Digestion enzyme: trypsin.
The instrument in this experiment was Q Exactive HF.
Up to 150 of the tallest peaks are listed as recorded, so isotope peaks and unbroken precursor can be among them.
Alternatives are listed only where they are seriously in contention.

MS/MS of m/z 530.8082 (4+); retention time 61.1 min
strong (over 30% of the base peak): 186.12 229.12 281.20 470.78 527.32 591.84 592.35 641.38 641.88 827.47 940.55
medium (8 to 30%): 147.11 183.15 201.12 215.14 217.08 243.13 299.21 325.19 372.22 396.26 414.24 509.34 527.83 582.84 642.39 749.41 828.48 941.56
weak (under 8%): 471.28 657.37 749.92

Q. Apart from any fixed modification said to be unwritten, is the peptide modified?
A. No modifications to list.

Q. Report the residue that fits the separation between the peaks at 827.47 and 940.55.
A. The distance between the peaks is 113.08, which fits the residue mass of leucine or isoleucine (L/I), 113.08.

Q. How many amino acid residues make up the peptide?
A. The peptide is 19 residues long.

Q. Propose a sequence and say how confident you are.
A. GKLPINSEVEILGIREPQK 99%

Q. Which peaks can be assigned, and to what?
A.
147.11: y1+
186.12: b2+
201.12: int EV-CO
215.14: int EI-CO
217.08: int SE
229.12: int EV
243.13: int EI
281.20: b3-H2O+
299.21: b3+
325.19: int PIN
372.22: y3+
396.26: b4+
414.24: y7++
470.78: y8++
471.28: y8++ isotope
509.34: b5+
527.32: y9++
527.83: y9++ isotope
582.84: y10-H2O++
591.84: y10++
592.35: y10++ isotope
641.38: y11++
641.88: y11++ isotope
642.39: y11++ 2nd isotope
657.37: y5+
749.41: y13++
749.92: y13++ isotope
827.47: y7+
828.48: y7+ isotope
940.55: y8+
941.56: y8+ isotope

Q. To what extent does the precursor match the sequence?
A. Theoretical m/z = 530.8073, thus error = +1.7 ppm.